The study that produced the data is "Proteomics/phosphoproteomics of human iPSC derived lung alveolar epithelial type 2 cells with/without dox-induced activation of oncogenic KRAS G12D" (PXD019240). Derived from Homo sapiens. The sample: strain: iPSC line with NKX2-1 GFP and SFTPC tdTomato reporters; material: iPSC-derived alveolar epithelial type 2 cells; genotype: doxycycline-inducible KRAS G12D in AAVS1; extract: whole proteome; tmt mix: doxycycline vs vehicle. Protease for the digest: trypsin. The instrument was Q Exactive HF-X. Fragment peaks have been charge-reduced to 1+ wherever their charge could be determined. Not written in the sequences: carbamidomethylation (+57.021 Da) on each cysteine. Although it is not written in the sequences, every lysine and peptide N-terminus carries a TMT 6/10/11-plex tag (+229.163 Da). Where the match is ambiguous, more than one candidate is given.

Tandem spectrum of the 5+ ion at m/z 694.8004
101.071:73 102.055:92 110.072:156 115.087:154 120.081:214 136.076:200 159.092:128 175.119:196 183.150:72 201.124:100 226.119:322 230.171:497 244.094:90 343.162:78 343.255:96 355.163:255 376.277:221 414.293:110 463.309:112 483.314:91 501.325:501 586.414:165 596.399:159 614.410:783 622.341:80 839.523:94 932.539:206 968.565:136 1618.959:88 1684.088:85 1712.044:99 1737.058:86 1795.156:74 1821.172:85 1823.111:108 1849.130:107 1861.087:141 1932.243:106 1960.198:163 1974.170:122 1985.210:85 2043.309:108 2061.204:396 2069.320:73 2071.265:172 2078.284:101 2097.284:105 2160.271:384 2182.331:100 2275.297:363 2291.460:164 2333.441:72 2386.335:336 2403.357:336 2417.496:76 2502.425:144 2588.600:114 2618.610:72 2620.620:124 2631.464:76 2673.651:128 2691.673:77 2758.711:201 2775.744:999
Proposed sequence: IASLPQEVQDVSLLEKITDKEAAER - very high
Molecular formula: C144[13C]12H264N35[15N]3O49
Matched intensity: 56%
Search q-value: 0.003
From protein: Regulation of nuclear pre-mRNA domain-containing protein 1B (RPRD1B, Q9NQG5)
Precursor neutral mass: 3468.966 Da
Peak annotations:
101.071 73 Imm-Q
102.055 92 Imm-E
110.072 156 ?
115.087 154 ?
120.081 214 ?
136.076 200 ?
159.092 128 ?
175.119 196 y1
183.150 72 ?
201.124 100 int. SL
226.119 322 int. PQ
230.171 497 cleaved tag
244.094 90 int. QD
343.162 78 int. VQD
343.255 96 b1
355.163 255 int. PQE
376.277 221 ?
414.293 110 b2
463.309 112 ?
483.314 91 b3-H2O
501.325 501 b3
586.414 165 a4
596.399 159 b4-H2O
614.410 783 b4
622.341 80 ?
839.523 94 b6
932.539 206 y6
968.565 136 b7
1618.959 88 y10
1684.088 85 ?
1712.044 99 ?
1737.058 86 ?
1795.156 74 ?
1821.172 85 ?
1823.111 108 ?
1849.130 107 ?
1861.087 141 y12
1932.243 106 ?
1960.198 163 ?
1974.170 122 y13
1985.210 85 ?
2043.309 108 ?
2061.204 396 y14
2069.320 73 ?
2071.265 172 ?
2078.284 101 ?
2097.284 105 ?
2160.271 384 y15
2182.331 100 ?
2275.297 363 y16
2291.460 164 ?
2333.441 72 ?
2386.335 336 y17-NH3
2403.357 336 y17
2417.496 76 ?
2502.425 144 y18
2588.600 114 ?
2618.610 72 ?
2620.620 124 ?
2631.464 76 y19
2673.651 128 ?
2691.673 77 ?
2758.711 201 ?
2775.744 999 ?